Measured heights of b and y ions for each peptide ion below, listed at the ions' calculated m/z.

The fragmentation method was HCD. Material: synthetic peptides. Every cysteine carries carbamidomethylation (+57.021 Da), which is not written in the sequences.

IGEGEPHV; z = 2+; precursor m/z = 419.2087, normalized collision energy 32
118.086; 2 y1
171.113; 19 b2
255.145; 19 y2
300.155; 2 b3
352.198; 100 y3
481.241; 1 y4
538.262; 17 y5
667.305; 12 y6
724.326; 92 y7

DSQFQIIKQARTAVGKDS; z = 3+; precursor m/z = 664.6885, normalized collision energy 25
203.066; 33 b2
221.077; 50 y2
331.125; 17 b3
478.193; 17 b4
580.823; 33 y11^2
637.365; 50 y12^2
693.907; 67 y13^2
757.936; 67 y14^2
793.936; 50 b14^2
822.447; 33 b15^2
831.470; 100 y15^2
886.494; 100 b16^2

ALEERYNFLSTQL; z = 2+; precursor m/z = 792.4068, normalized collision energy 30
132.102; 5 y1
185.128; 18 b2
260.160; 37 y2
314.171; 4 b3
361.208; 19 y3
438.714; 5 b7^2
448.240; 7 y4
512.248; 31 b8^2
561.324; 4 y5
568.790; 8 b9^2
599.315; 10 b5
612.306; 9 b10^2
726.859; 4 b12^2
762.378; 6 b6
876.421; 30 b7
1023.489; 69 b8
1136.573; 100 b9
1223.605; 43 b10
1324.653; 28 b11

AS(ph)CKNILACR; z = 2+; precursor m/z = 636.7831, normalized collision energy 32
175.119; 9 y1
335.150; 12 y2
406.187; 37 y3
437.750; 8 y7^2
517.765; 5 y8^2
519.271; 59 y4
632.355; 41 y5
746.398; 100 y6
874.493; 22 y7

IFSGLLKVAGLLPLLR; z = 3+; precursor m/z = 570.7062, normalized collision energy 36
175.119; 20 y1
249.674; 17 y4^2
261.160; 18 b2
288.203; 6 y2
348.192; 1 b3
401.287; 9 y3
405.213; 9 b4
498.340; 100 y4
518.297; 9 b5
540.369; 12 y10^2
596.911; 3 y11^2
611.424; 21 y5
631.381; 2 b6
681.963; 3 y13^2
724.508; 10 y6
725.479; 14 y14^2
759.476; 2 b7
781.529; 58 y7
799.014; 10 y15^2
852.567; 98 y8
858.545; 3 b8
951.635; 78 y9
986.603; 7 b10
1079.730; 30 y10
1099.687; 3 b11
1192.814; 8 y11

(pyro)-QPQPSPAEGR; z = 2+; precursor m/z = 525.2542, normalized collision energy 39
175.119; 28 y1
209.092; 41 b2
232.140; 28 y2
265.140; 21 y5^2
337.151; 60 b3
357.182; 4 y7^2
361.183; 12 y3
432.220; 14 y4
529.273; 82 y5
616.305; 30 y6
713.358; 100 y7
841.416; 4 y8

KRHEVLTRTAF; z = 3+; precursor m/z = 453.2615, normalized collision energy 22
325.690; 100 b5^2
382.232; 33 b6^2
595.320; 33 y5
708.404; 67 y6

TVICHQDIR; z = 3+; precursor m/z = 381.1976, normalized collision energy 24
175.119; 6 y1
201.123; 22 b2
288.203; 73 y2
334.677; 29 y5^2
403.230; 6 y3
414.693; 53 y6^2
471.235; 100 y7^2
520.769; 16 y8^2
531.289; 17 y4
668.347; 42 y5
828.378; 15 y6

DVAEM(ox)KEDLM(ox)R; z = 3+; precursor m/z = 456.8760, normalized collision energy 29
175.119; 18 y1
215.103; 45 b2
286.140; 3 b3
322.154; 7 y2
404.205; 10 y6^2
435.238; 15 y3
477.723; 48 y7^2
524.237; 3 b9^2
542.244; 14 y8^2
550.265; 21 y4
577.763; 100 y9^2
679.308; 31 y5
807.403; 15 y6
954.438; 3 y7

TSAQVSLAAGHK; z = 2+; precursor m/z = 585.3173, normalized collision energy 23
147.113; 6 y1
189.087; 19 b2
260.124; 5 b3
284.172; 4 y2
341.193; 11 y3
342.195; 1 y7^2
388.183; 34 b4
412.230; 13 y4
455.759; 19 y9^2
483.267; 18 y5
487.251; 32 b5
491.277; 82 y10^2
512.265; 1 b11^2
534.793; 20 y11^2
574.283; 5 b6
596.352; 17 y6
683.383; 100 y7
687.367; 3 b7
758.404; 4 b8
782.452; 55 y8
829.441; 3 b9
886.463; 1 b10
910.510; 22 y9
981.548; 17 y10
1023.522; 4 b11

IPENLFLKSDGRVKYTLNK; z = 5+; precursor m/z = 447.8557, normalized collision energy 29
147.113; 79 y1
211.144; 16 b2
261.156; 37 y2
360.217; 89 y9^3
374.240; 11 y3
427.570; 11 y11^3
454.230; 47 b4
470.268; 37 y12^3
475.287; 16 y4
507.963; 26 y13^3
533.307; 11 b14^3
539.822; 68 y9^2
556.986; 26 y14^3
567.314; 11 b5
579.314; 11 b10^2
594.681; 16 y15^3
597.336; 26 y10^2
621.344; 26 b16^3
632.695; 26 y16^3
638.351; 11 y5
640.852; 100 y11^2
675.709; 58 y17^3
704.899; 47 y12^2
714.382; 11 b6
761.441; 21 y13^2
834.975; 11 y14^2

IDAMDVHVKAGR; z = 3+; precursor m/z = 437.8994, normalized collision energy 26
175.119; 2 y1
229.118; 16 b2
232.140; 2 y2
300.155; 3 b3
303.178; 5 y3
334.204; 9 y6^2
383.738; 16 y7^2
431.272; 12 y4
441.251; 16 y8^2
506.771; 18 y9^2
530.341; 12 y5
542.290; 69 y10^2
599.803; 100 y11^2
667.400; 14 y6
766.468; 3 y7
881.495; 6 y8

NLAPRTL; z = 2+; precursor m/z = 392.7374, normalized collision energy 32
228.134; 22 b2
243.655; 10 y4^2
299.171; 7 b3
389.251; 4 y3
486.303; 97 y4
557.341; 100 y5
670.425; 8 y6